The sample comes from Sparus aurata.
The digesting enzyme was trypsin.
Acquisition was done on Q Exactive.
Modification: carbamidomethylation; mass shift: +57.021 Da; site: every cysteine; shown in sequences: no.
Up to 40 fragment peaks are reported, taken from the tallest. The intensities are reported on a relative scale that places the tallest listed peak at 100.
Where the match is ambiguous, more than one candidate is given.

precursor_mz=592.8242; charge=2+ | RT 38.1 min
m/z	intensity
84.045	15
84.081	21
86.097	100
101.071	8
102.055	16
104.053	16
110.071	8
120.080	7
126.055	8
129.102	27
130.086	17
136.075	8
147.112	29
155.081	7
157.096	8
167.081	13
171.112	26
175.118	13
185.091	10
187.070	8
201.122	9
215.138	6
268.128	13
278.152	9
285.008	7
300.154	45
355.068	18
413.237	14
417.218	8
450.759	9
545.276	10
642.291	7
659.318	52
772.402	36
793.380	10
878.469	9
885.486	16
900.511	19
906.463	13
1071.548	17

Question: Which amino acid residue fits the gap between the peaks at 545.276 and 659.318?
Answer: The gap amounts to 114.042; the matching residue is asparagine (N) at residue mass 114.043.

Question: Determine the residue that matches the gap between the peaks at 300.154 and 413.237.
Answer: The spacing of 113.083 matches leucine or isoleucine (L/I), whose residue mass is 113.084.

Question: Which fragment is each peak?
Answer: {"y1 +R": 175.118, "y3 +NQ": 417.218, "y4 +Q": 545.276, "y5 +N": 659.318, "y6 +I": 772.402, "y7 +L": 885.486, "y9 +GE": 1071.548, "b2 +IG": 171.112, "b3 +E": 300.154, "b4 +L": 413.237, "y5-NH3": 642.291, "int GE": 187.070, "imm(E-H2O)": 84.045, "imm(L/I)": 86.097, "imm(Q)": 101.071, "imm(E)": 102.055}

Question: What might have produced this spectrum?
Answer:
- IGELINQNQR (99%)

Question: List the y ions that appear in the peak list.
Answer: y1, y3, y4, y5, y6, y7 and y9.

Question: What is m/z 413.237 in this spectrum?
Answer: m/z 413.237 is assigned as b4, that is, the first 4 residues (IGEL), charge 1+.

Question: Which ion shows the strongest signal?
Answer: The peak at m/z 86.097 belongs to imm(L/I), i.e. the immonium ion of leucine or isoleucine.

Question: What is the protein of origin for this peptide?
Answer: peptidylprolyl isomerase (FKBP15, A0A671YV90), residues 677 to 686.